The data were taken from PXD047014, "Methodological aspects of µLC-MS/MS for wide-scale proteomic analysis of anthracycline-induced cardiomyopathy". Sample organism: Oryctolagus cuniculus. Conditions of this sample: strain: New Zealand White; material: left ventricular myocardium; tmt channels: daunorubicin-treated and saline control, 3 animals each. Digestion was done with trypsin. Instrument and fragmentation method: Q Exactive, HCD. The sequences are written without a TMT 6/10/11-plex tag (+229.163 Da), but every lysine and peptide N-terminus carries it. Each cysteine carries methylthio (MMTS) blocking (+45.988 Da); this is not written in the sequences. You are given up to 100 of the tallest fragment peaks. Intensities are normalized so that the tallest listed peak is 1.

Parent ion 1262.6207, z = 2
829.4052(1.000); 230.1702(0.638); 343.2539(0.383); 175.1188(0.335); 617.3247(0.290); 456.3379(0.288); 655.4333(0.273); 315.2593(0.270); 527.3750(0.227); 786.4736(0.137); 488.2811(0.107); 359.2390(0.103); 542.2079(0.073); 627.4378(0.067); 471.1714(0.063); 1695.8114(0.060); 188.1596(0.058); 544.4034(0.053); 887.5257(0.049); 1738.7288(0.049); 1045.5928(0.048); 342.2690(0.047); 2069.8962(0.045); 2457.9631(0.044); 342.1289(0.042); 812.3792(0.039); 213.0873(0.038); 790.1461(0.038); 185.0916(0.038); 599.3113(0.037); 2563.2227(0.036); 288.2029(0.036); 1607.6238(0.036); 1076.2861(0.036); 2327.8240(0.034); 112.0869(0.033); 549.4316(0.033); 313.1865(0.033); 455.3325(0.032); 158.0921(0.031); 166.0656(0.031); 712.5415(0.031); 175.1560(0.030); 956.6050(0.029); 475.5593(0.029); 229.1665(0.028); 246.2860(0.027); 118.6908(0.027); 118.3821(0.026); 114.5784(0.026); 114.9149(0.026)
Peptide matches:
  ILAQMTGTEFMQDPDEEALR (prob. 99%)
PTMs: only the fixed ones
Calculated monoisotopic mass: 2523.2188 Da
Cleavages seen: 13 of 19
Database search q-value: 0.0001
Protein's organism: Oryctolagus cuniculus
Precursor neutral mass: 2523.227 Da
Residues the ladder does not order: G7-T8, E9-D13, P14-D15
What each peak is: 175.1188 [y1] | 288.2029 [y2] | 359.2390 [y3] | 488.2811 [y4] | 617.3247 [y5] | 829.4052 [y7] | 343.2539 [b1] | 456.3379 [b2] | 527.3750 [b3] | 655.4333 [b4] | 786.4736 [b5] | 887.5257 [b6] | 1045.5928 [b8] | 158.0921 [y1-NH3] | 599.3113 [y5-H2O] | 812.3792 [y7-NH3] | 315.2593 [a1] | 627.4378 [a4] | 185.0916 [internal DP-CO] | 213.0873 [internal DP] | 313.1865 [internal LAQ] | 342.1289 [internal PDE] | 471.1714 [internal PDEE] | 542.2079 [internal PDEEA] | 112.0869 [immonium R-NH3] | 230.1702 [whole tag]